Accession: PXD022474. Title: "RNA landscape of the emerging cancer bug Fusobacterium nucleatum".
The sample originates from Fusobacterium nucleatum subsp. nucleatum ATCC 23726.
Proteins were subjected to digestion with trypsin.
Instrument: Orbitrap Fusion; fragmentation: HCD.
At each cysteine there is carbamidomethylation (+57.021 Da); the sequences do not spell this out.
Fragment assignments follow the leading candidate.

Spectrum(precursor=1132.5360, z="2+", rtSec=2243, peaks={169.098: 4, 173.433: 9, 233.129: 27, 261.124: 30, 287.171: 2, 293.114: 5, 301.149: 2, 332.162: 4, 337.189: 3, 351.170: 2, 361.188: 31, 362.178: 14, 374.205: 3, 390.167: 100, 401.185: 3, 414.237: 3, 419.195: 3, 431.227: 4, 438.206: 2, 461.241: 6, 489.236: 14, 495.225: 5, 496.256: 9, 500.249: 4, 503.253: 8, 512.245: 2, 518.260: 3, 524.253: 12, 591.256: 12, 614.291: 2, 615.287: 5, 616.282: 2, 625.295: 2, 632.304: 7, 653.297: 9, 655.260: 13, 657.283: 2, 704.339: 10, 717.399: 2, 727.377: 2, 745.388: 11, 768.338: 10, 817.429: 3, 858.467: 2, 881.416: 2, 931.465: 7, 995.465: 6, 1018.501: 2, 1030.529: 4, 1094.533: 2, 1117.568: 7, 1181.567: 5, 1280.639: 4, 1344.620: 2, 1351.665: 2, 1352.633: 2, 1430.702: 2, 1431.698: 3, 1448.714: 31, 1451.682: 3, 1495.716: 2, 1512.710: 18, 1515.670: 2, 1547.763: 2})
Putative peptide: unidentified
Precursor neutral mass: 2263.057 Da